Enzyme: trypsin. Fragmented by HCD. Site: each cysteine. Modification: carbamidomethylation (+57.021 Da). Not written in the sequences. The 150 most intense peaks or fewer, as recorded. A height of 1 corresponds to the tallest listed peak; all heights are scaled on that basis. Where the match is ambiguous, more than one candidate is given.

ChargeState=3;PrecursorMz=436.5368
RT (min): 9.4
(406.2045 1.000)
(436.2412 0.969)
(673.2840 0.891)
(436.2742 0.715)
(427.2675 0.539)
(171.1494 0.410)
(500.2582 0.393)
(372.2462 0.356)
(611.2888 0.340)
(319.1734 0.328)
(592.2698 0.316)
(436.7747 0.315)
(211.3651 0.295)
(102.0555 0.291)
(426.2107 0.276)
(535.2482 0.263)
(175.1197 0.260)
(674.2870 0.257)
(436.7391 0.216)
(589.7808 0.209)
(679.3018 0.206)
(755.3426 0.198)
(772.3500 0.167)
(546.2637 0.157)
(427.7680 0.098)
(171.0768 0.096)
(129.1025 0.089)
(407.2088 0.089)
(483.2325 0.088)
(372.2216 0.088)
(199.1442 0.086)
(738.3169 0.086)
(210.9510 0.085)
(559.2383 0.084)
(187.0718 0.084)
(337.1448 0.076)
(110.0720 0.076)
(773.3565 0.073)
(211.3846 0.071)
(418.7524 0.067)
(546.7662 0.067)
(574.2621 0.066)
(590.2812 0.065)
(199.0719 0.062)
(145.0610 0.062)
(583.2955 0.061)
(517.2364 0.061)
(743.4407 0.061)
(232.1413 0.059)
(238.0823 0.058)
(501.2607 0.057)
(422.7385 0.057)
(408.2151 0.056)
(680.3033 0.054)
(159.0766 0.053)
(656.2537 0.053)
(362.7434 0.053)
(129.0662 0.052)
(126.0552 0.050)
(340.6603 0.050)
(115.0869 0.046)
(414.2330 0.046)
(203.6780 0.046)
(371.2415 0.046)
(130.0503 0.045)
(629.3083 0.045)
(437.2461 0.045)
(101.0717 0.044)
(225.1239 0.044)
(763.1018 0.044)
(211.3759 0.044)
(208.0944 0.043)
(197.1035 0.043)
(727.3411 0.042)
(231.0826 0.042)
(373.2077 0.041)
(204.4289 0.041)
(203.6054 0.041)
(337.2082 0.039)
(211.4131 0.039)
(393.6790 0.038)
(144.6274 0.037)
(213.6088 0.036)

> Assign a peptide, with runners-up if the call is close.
{"ESARGQSGESSGR": 0.99}

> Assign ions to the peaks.
- imm. Q, 101.0717
- a1, 102.0555
- int. SG, 145.0610
- int. SA, 159.0766
- y1, 175.1197
- int. GE, 187.0718
- b2-18, 199.0719
- y4^2+, 203.6054
- b4-18^2+, 213.6088
- y2, 232.1413
- y3, 319.1734
- y4, 406.2045
- y4 isotope, 407.2088
- b4-18, 426.2107
- b5-18, 483.2325
- y5-18, 517.2364
- y5, 535.2482
- y11^2+, 546.2637
- y11^2+ isotope, 546.7662
- y6-18, 574.2621
- y12^2+, 589.7808
- y12^2+ isotope, 590.2812
- y6, 592.2698
- b6-18, 611.2888
- y7, 679.3018
- y7 isotope, 680.3033
- b8-18, 755.3426

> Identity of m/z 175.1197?
m/z 175.1197, ion y1, the last residue (R), charge 1+.

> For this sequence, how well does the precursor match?
We calculate m/z 436.5360, so the error is +1.8 ppm.

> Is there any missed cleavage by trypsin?
The chain stayed uncut after R4, which makes 1.

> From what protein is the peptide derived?
Filaggrin (FLG, P20930), residues 1425 to 1437.